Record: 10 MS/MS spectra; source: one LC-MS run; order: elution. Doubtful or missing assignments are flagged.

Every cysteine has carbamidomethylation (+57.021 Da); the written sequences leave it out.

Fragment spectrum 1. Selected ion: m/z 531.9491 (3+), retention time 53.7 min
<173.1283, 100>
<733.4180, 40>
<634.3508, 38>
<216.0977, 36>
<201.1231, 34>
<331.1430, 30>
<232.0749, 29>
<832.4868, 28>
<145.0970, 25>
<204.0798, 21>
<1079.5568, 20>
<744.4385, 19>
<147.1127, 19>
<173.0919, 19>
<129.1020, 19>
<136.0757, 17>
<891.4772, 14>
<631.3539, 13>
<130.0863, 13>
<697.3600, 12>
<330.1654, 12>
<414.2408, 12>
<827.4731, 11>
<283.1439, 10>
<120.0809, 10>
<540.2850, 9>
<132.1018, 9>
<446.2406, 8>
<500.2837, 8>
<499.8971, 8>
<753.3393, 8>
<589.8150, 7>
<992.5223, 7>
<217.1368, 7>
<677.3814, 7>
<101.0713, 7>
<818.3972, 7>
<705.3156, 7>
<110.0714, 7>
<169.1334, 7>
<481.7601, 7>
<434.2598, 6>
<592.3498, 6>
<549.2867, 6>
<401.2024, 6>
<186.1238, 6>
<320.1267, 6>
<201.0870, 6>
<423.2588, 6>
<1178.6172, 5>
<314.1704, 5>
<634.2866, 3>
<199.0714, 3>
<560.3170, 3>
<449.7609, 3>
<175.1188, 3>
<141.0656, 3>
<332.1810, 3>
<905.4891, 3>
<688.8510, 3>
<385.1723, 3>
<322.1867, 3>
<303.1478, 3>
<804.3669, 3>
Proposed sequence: no reliable match
Observed mass: 1592.825 Da

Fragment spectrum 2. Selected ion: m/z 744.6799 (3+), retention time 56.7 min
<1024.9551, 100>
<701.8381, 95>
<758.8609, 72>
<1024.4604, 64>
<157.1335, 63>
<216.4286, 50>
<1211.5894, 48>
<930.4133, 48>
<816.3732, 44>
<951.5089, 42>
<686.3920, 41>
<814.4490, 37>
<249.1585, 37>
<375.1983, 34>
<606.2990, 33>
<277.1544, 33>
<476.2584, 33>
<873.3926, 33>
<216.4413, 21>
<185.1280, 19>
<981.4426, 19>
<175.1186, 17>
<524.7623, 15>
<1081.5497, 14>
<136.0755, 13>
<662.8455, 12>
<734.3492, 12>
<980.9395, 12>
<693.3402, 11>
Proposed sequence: no reliable match
Observed mass: 2231.018 Da

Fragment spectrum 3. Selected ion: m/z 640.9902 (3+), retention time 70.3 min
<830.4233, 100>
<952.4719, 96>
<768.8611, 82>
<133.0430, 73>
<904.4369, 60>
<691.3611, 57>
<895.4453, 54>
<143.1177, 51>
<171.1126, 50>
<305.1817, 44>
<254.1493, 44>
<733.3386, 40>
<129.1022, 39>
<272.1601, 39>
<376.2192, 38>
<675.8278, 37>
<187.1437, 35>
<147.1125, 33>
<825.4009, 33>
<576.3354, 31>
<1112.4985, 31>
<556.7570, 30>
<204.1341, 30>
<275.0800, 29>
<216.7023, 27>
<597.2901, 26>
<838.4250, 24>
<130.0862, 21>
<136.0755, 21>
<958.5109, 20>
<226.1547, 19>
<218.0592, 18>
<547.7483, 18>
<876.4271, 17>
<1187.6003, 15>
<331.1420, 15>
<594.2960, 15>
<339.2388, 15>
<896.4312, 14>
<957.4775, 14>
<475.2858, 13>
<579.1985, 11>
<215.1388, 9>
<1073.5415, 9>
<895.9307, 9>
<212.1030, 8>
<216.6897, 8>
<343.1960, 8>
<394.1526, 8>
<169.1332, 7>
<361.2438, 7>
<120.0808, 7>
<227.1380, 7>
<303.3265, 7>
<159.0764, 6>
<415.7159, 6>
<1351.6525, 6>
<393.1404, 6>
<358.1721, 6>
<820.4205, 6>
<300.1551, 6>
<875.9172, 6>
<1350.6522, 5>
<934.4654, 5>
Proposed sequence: IGTLADYNEKPE(+14.02)D(+14.02)AATGK
P(correct): 0.25
Other candidates: IGTLADYNE(+14.02)KPED(+14.02)AATGK [0.25]; IGTLADYNEK(+14.02)PED(+14.02)AATGK [0.15]; IGTLADYNE(+14.02)KPE(+14.02)DAATGK [0.10]
Observed mass: 1919.949 Da
Fragment assignments (first sequence): y1-H2O 129.1022, y1-NH3 130.0862, Imm-Y 136.0755, a2 143.1177, y1 147.1125, int. GT 159.0764, b2 171.1126, int. TL-CO 187.1437, y2 204.1341, int. TL 215.1388, int. KP 226.1547, b3-H2O 254.1493, b3 272.1601, int. LAD 300.1551, y3 305.1817, int. GTLA 343.1960, y4 376.2192, int. DYN 393.1404, y11^2 594.2960, y12^2 675.8278, y13^2 733.3386, y14^2 768.8611, y15^2 825.4009, y16^2 875.9172, y17-NH3^2 895.9307, y17-NH3^2 isotope 896.4312, y17^2 904.4369, y10 1073.5415, y11 1187.6003, y12 1350.6522, y12 isotope 1351.6525

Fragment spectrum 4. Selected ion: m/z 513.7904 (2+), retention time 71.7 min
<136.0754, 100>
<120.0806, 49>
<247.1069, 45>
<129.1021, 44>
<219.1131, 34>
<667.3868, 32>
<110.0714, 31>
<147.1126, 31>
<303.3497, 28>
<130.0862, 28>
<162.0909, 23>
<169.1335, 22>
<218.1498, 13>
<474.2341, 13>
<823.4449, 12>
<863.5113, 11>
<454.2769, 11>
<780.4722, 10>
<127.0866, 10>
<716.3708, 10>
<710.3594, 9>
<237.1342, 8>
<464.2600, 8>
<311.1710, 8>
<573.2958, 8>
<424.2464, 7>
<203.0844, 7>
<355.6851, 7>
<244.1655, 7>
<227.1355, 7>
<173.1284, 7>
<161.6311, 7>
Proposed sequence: (+26.02)-YGLNVHVAK
P(correct): 0.75
Observed mass: 1025.566 Da
Fragment assignments: Imm-H 110.0714, y1-H2O 129.1021, y1-NH3 130.0862, Imm-Y 136.0754, y1 147.1126, a1 162.0909, y2 218.1498, a2 219.1131, int. VH 237.1342, b2 247.1069, b6^2 355.6851, y4 454.2769, int. LNVH 464.2600, b4 474.2341, y6 667.3868, b6 710.3594, y7 780.4722

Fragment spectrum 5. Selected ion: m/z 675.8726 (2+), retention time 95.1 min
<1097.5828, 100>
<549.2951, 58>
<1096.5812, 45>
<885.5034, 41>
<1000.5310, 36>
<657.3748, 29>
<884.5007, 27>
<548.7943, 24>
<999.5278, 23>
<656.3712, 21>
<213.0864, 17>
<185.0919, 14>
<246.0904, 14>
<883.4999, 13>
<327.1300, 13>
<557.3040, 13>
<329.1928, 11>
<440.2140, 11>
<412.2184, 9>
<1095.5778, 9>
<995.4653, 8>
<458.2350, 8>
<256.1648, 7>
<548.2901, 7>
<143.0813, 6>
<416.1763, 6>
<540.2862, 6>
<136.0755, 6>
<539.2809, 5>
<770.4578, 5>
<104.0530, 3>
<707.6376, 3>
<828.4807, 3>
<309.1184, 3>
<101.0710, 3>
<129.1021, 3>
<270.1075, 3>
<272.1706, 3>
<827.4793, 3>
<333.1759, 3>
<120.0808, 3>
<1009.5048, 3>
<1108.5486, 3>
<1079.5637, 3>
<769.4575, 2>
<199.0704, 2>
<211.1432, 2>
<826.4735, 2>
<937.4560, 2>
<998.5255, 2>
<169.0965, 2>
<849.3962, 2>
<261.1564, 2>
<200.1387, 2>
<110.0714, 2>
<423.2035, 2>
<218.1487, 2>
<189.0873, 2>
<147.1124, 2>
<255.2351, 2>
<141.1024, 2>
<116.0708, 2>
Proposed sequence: AAIPN(+0.98)GGIVVEGPR
P(correct): 0.99
Chemical formula: C59H99N17O19
Intensity explained: 16%
Observed mass: 1349.731 Da
Fragment assignments: b2 143.0813, b3 256.1648, y2 272.1706, y3 329.1928, y4 458.2350, y11^2 548.2901, y5 557.3040, y6 656.3712, y7 769.4575, y8 826.4735, y9 883.4999, y10 998.5255, b12 1079.5637, y11 1095.5778

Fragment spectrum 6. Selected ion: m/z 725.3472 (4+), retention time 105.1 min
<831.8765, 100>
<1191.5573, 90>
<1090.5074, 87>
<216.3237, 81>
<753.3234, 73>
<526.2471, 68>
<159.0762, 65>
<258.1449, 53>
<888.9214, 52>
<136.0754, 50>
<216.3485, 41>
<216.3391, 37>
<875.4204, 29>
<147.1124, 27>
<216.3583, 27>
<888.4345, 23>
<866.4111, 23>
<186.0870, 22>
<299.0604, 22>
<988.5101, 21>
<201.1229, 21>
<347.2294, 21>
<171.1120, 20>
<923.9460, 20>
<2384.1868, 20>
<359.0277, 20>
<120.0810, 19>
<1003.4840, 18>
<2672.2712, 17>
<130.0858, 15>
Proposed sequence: SHSGAAQGGINAALGANDSTELHEFDTVK via the M+1 peak
P(correct): 0.90
Chemical formula: C121H189N37O46
Intensity explained: 37%
Observed mass: 2897.360 Da (M+1 peak)
Fragment assignments: Imm-F 120.0810, y1-NH3 130.0858, y1 147.1124, y3 347.2294, b12^2 526.2471, b9 753.3234, y15^2 831.8765, b10 866.4111, y7 875.4204, y16^2 888.4345, y17^2 923.9460, y8 988.5101

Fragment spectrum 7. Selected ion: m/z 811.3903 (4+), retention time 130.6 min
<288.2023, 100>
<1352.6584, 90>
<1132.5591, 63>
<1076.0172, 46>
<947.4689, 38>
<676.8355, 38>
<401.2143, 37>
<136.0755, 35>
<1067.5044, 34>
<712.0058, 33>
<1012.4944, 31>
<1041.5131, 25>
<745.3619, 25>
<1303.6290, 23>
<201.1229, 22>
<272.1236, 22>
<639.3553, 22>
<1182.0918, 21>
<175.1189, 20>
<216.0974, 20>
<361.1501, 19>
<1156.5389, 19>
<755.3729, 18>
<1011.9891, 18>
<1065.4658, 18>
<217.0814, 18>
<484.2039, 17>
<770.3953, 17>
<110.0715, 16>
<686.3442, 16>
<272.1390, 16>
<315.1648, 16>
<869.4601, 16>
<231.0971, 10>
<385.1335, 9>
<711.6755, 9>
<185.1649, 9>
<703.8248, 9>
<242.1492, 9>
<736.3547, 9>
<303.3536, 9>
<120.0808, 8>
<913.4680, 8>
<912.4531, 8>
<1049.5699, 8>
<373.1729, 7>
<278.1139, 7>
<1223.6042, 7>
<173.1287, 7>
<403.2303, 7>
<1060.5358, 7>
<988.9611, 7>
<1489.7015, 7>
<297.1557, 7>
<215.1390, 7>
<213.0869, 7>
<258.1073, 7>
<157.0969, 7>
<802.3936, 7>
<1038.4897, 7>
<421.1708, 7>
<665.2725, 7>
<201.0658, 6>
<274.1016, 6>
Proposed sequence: VGDTEFNTVIQEYQLHP(+15.99)VNGDVMHVDLR via the M+1 peak
P(correct): 0.35
Other candidates: VGDTEFNTVIQEYQLH(+15.99)PVNGDVMHVDLR via the M+1 peak [0.30]; VGDTEFNTVIQEYQLHPVN(+0.98)GDVM(+15.99)HVDLR [0.05]
Observed mass: 3241.532 Da (M+1 peak)
Fragment assignments (first sequence): Imm-H 110.0715, Imm-F 120.0808, Imm-Y 136.0755, b2 157.0969, y1 175.1189, b3 272.1236, int. GDT 274.1016, y2 288.2023, int. NTV-H2O 297.1557, int. NTV 315.1648, b4 373.1729, y3 403.2303, int. QEY 421.1708, b5-H2O 484.2039, y5 639.3553, y6 770.3953, y7 869.4601, y9 1041.5131

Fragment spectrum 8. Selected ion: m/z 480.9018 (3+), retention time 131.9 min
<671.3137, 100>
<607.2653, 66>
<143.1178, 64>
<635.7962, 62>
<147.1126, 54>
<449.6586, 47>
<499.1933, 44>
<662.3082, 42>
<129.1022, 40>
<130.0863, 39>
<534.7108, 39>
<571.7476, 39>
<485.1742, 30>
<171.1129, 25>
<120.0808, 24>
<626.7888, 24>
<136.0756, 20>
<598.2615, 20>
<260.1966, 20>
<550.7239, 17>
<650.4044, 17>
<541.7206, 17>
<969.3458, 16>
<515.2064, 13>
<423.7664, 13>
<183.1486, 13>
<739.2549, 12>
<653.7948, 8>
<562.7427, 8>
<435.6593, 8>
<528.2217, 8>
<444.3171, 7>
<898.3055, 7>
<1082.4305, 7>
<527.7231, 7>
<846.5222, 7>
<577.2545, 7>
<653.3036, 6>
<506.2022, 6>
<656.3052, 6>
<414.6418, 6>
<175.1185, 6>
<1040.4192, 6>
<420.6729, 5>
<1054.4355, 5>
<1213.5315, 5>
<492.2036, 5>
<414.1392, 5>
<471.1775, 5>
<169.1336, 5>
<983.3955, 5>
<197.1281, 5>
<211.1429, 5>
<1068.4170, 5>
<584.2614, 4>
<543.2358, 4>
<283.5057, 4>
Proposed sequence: VAGGMSMPVEAILK + a calcium ion in place of two protons (+37.947 Da) (site open)
P(correct): 0.40
Observed mass: 1439.684 Da
Fragment assignments: y1-H2O 129.1022, y1-NH3 130.0863, a2 143.1178, y1 147.1126, int. PV-CO 169.1336, b2 171.1129, int. PV 197.1281, y2 260.1966, y4 444.3171, y12-H2O^2 626.7888, y12^2 635.7962, y13-H2O^2 662.3082, y13^2 671.3137, a11 1040.4192, b11 1068.4170

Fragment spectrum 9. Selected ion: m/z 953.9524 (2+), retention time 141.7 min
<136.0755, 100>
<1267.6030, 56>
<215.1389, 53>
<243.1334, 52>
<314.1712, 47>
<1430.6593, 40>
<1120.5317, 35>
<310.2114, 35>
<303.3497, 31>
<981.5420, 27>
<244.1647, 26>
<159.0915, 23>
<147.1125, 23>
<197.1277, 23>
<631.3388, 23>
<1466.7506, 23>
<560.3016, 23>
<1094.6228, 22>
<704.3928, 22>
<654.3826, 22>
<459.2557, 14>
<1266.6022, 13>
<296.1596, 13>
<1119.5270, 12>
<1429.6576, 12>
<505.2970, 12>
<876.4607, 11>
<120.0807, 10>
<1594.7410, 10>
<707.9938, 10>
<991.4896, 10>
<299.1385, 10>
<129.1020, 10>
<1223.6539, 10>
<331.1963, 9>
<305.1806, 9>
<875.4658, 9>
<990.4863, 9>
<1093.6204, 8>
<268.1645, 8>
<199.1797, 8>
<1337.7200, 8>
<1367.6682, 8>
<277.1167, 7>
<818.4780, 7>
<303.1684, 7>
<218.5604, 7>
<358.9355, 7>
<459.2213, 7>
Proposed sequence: ELAYYFEDMLATGASPK via the M+1 peak
P(correct): 0.99
Chemical formula: C87H128N18O28S
Intensity explained: 62%
Observed mass: 1905.890 Da (M+1 peak)
Fragment assignments: Imm-F 120.0807, y1-H2O 129.1020, Imm-Y 136.0755, y1 147.1125, a2 215.1389, b2 243.1334, y2 244.1647, int. FE 277.1167, b3-H2O 296.1596, b3 314.1712, y3 331.1963, b4-H2O 459.2213, y5 459.2557, y6 560.3016, y7 631.3388, y9 875.4658, y10 990.4863, y10 isotope 991.4896, y11 1119.5270, y11 isotope 1120.5317, y12 1266.6022, y12 isotope 1267.6030, y13 1429.6576, y13 isotope 1430.6593

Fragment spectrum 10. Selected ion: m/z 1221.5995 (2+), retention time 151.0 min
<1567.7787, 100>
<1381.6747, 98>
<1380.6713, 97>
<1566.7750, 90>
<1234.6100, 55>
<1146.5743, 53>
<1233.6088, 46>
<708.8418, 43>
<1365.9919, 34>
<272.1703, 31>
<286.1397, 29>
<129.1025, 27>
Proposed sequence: GDLFVDDISVFSPDGDIYTLPR via the M+1 peak
P(correct): 0.90
Chemical formula: C111H165N25O37
Intensity explained: 85%
Observed mass: 2441.184 Da (M+1 peak)
Fragment assignments: y2 272.1703, b3 286.1397, y10 1146.5743, y11 1233.6088, y11 isotope 1234.6100, y12 1380.6713, y12 isotope 1381.6747, y14 1566.7750, y14 isotope 1567.7787

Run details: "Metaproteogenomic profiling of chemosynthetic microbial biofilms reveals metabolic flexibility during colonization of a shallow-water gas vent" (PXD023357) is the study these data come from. The proteins had been digested by trypsin.